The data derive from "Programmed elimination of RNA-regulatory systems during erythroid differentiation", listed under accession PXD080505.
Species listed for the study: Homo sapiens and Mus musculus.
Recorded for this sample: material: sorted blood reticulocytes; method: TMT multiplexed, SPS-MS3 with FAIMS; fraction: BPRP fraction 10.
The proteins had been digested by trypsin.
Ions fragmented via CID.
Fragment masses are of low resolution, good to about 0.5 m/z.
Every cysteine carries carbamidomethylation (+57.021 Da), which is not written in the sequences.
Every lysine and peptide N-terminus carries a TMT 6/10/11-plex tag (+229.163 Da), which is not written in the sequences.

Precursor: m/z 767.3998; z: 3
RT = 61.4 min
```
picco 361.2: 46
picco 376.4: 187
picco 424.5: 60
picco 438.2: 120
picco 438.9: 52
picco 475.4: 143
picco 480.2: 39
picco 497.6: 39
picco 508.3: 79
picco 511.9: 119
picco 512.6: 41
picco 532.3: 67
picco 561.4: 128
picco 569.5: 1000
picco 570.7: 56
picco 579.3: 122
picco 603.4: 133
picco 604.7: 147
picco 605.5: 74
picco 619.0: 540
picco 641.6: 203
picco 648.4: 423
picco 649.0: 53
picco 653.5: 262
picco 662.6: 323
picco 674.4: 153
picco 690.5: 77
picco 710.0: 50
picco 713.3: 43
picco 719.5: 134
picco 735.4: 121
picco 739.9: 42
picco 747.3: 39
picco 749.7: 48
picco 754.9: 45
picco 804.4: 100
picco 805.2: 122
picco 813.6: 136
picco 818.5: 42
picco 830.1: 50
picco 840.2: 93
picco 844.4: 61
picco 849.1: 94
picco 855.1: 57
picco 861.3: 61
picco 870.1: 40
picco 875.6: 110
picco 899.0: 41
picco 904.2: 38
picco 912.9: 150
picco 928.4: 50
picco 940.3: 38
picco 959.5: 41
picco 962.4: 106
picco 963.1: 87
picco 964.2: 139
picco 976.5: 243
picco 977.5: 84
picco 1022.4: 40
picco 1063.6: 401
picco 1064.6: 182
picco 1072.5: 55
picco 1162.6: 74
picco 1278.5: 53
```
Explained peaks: -
Match: none found
Observed mass: 2299.178 Da